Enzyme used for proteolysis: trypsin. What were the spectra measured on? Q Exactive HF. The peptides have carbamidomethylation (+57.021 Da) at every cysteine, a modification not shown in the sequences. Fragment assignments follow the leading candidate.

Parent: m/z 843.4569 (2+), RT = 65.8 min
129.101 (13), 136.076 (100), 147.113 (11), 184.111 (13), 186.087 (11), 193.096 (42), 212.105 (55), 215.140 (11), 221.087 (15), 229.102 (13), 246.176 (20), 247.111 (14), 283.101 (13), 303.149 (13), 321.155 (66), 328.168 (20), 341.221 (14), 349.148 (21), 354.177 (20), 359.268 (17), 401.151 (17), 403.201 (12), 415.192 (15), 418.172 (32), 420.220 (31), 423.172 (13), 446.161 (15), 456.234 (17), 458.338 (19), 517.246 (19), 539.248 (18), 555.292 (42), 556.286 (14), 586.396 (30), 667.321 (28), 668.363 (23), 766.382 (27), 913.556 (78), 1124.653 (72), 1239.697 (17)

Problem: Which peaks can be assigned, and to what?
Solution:
129.10,y1-H2O
136.08,immonium Y
147.11,y1
186.09,b3
321.16,a4
328.17,int(PMV)
341.22,int(GAVI)
349.15,b4
359.27,y3
458.34,y4
586.40,y6
913.56,y9
1124.65,y11

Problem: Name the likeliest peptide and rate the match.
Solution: GAGYVNPNPMVGAVIVK
Estimated probability: 99%

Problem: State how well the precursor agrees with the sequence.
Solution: The theoretical m/z is 843.4558, which gives an error of +1.3 ppm.

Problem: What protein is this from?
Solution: Riboflavin biosynthesis protein RibD (ribD, A0A0H2UN84), residues 17 to 33.

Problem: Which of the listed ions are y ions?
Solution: y1, y3, y4, y6, y9 and y11.

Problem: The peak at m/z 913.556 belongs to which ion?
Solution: You are looking at y9 at m/z 913.556, which corresponds to the last 9 residues (PMVGAVIVK), charge 1+.